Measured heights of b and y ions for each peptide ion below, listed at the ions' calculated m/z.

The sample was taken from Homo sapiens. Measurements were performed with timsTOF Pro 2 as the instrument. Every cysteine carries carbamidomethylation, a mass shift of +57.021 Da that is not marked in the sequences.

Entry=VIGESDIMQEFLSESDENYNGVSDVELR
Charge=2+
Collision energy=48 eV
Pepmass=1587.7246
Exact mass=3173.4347
Mass	abundance (%)	assignment
718.373	41	y6+
874.463	100	y8+
1362.661	73	b12+
1449.693	29	b13+
1596.714	45	y14+
END

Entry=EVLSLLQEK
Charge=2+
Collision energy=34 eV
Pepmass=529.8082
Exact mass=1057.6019
Mass	abundance (%)	assignment
229.118	45	b2+
276.155	48	y2+
517.298	80	y4+
630.382	50	y5+
717.414	100	y6+
830.498	38	y7+
929.567	30	y8+
END

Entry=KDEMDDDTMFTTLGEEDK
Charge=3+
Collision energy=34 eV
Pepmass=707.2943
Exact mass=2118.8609
Mass	abundance (%)	assignment
577.246	100	y5+
690.330	55	y6+
791.378	81	y7+
892.426	81	y8+
950.341	39	b8+
1039.494	71	y9+
1081.381	47	b9+
1228.450	61	b10+
END

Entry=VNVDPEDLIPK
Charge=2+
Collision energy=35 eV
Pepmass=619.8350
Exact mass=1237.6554
Mass	abundance (%)	assignment
214.119	100	b2+
244.166	61	y2+
357.250	27	y3+
428.214	99	b4+
470.334	62	y4+
585.361	29	y5+
714.403	62	y6+
811.456	19	y7+
926.483	21	y8+
1025.551	72	y9+
1139.594	41	y10+
END

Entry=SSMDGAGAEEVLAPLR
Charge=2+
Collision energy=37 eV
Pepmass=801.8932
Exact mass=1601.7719
Mass	abundance (%)	assignment
385.256	85	y3+
421.139	77	b4+
456.293	100	y4+
478.160	7	b5+
549.197	55	b6+
569.377	53	y5+
606.219	36	b7+
668.445	67	y6+
677.256	17	b8+
797.488	31	y7+
806.299	41	b9+
926.531	69	y8+
935.341	44	b10+
997.568	72	y9+
1034.410	37	b11+
1054.589	27	y10+
1125.626	56	y11+
1147.494	7	b12+
1182.648	16	y12+
1218.531	17	b13+
1297.675	32	y13+
1428.667	31	b15+
1428.715	25	y14+
END

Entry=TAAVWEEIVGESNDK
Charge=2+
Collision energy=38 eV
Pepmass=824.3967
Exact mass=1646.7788
Mass	abundance (%)	assignment
244.129	51	b3+
262.140	20	y2+
343.198	22	b4+
463.215	49	y4+
529.277	45	b5+
592.257	38	y5+
649.279	100	y6+
658.320	47	b6+
748.347	74	y7+
787.362	16	b7+
861.431	40	y8+
900.446	29	b8+
990.474	47	y9+
999.515	14	b9+
1056.536	18	b10+
1119.516	43	y10+
1272.611	20	b12+
1305.596	42	y11+
1475.701	11	y13+
END

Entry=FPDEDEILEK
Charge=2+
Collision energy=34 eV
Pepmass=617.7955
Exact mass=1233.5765
Mass	abundance (%)	assignment
245.128	61	b2+
276.155	31	y2+
360.155	20	b3+
389.239	66	y3+
489.198	31	b4+
502.324	40	y4+
604.225	11	b5+
631.366	45	y5+
733.268	28	b6+
746.393	48	y6+
846.352	38	b7+
875.436	41	y7+
959.436	67	b8+
990.463	100	y8+
1087.515	24	y9+
1088.478	31	b9+
END

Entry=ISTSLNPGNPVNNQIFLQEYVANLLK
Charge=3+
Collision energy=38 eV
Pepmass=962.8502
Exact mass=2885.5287
Mass	abundance (%)	assignment
373.281	52	y3+
487.324	37	y4+
502.287	28	b5+
558.361	61	y5+
595.843	49	y10++
616.330	48	b6+
657.429	16	y6+
725.919	35	y12++
770.404	35	b8+
789.948	27	y13++
820.493	5	y7+
884.447	100	b9+
949.535	33	y8+
1002.052	35	y17++
1059.073	28	y18++
1077.594	12	y9+
1080.568	27	b11+
1087.584	43	y19++
1136.110	52	y20++
1190.678	18	y10+
1194.611	19	b12+
1337.746	14	y11+
1436.713	24	b14+
1450.830	16	y12+
1578.889	17	y13+
END

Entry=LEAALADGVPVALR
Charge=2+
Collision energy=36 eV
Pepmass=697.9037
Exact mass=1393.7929
Mass	abundance (%)	assignment
243.134	43	b2+
314.171	100	b3+
359.240	71	y3+
385.208	70	b4+
498.292	65	b5+
555.361	72	y5+
569.329	53	b6+
654.430	50	y6+
684.356	32	b7+
711.451	62	y7+
826.478	59	y8+
840.446	91	b9+
897.515	50	y9+
937.499	23	b10+
1010.599	50	y10+
1081.636	50	y11+
1152.674	60	y12+
END